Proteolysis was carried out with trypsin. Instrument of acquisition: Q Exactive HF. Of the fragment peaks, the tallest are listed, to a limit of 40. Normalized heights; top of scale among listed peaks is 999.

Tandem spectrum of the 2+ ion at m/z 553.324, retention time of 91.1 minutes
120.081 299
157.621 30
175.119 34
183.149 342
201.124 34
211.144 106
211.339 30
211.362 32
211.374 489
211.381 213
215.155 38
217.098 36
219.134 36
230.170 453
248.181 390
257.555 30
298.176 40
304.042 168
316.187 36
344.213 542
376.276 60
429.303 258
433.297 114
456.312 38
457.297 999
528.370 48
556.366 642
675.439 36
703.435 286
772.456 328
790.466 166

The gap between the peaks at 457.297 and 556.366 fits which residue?
Measured gap 99.069 versus residue mass 99.068: a match to valine (V).

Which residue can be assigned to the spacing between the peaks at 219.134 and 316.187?
Subtraction gives 97.053, which matches the residue mass of proline (P) (97.053).

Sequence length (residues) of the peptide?
Residues: 8.

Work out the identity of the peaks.
| m/z | ion |
|---|---|
| 219.134 | y2 +LS |
| 316.187 | y3 +P |
| 344.213 | b1 +[TMT6plex]-N |
| 457.297 | b2 +I |
| 556.366 | b3 +V |
| 703.435 | b4 +F |
| 790.466 | b5 +S |
| 201.124 | y2-H2O |
| 298.176 | y3-H2O |
| 772.456 | b5-H2O |
| 429.303 | a2 |
| 528.370 | a3 |
| 675.439 | a4 |
| 183.149 | int(PL-CO) |
| 211.144 | int(PL) |
| 120.081 | immonium F |
| 230.170 | intact tag |

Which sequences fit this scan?
[TMT6plex]-NIVFSPLS
Conf.: firm, 99%

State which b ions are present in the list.
b1, b2, b3, b4 and b5.

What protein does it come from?
Serine protease inhibitor A3A (Serpina3a, Q6P4P1), residues 72 to 79 (other genes whose proteins hold it: 4).